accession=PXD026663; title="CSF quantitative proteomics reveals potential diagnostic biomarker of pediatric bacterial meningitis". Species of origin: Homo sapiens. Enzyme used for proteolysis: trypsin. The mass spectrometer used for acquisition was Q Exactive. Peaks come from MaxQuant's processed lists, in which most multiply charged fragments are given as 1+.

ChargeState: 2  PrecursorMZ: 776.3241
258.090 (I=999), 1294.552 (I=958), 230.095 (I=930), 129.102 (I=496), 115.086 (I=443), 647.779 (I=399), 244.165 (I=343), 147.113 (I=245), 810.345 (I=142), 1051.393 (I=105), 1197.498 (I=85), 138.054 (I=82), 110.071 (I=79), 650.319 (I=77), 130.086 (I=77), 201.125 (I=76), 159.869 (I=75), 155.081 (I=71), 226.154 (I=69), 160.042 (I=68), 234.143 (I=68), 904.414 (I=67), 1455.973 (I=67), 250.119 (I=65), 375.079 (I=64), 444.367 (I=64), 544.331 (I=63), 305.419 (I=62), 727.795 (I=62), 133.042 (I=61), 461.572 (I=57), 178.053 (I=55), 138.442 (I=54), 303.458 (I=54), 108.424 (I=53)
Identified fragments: 147.11 (y1) | 244.17 (y2) | 650.32 (y5) | 810.35 (y6) | 1197.50 (y10) | 1294.55 (y11) | 647.78 (y11²⁺) | 727.80 (y12²⁺) | 258.09 (b2) | 129.10 (y1-H2O) | 130.09 (y1-NH3) | 226.15 (y2-H2O) | 230.10 (a2) | 155.08 (internal-PG) | 133.04 (imm(C(cam)))
Leading candidate: PC(cam)PGAC(cam)VC(cam)YNEPK
P(correct): 0.99
Formula: C64H98N18O21S3
Monoisotopic mass: 1550.6316 Da
Mass error: +1.3 ppm
Matched intensity: 74%
Cleavages seen: 7 of 12
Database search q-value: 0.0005
Source protein: Reticulon-4 receptor (RTN4R, Q9BZR6)
Protein's organism: Homo sapiens
Precursor neutral mass: 1550.634 Da
Specificity: one end was not made by the enzyme
Stretches of unproven order: G4-V7, Y9-E11